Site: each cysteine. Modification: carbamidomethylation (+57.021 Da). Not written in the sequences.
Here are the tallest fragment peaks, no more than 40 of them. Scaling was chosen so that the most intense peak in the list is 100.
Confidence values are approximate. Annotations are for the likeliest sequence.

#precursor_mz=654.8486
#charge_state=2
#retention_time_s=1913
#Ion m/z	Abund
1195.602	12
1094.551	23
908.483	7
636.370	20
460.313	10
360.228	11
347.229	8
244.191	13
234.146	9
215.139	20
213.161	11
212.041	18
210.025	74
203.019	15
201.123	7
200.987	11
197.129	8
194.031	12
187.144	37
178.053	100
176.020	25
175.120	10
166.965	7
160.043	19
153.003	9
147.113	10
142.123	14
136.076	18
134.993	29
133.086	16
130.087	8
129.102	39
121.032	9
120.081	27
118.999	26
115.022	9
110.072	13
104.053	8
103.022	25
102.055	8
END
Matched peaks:
mz,ion
147.113,y1
234.146,y2
347.229,y3
460.313,y4
908.483,y7
1094.551,y9
1195.602,y10
215.139,b2
129.102,y1-18
130.087,y1-17
197.129,b2-18
187.144,a2
102.055,E immonium
120.081,F immonium
Possible identities:
1) ITGEDFWLLSK 0.99
PTMs: none
Theoretical neutral mass: 1307.6762 Da
Mass error: +5.0 ppm
Matched intensity: 30%
Bond coverage: 7 of 10
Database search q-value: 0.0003
Measured neutral mass: 1307.683 Da
Order not shown by the fragments: G3-E4, D5-W7

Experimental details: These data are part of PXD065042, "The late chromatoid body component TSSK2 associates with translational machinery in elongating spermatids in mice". Biological source: Mus musculus. Experimental condition: strain: C57BL/6; material: testis lysate; treatment: anti-TSSK2 immunoprecipitation; extract: co-immunoprecipitation on Protein G beads. Proteolysis: trypsin. Instrument: Q Exactive HF (fragmentation by HCD).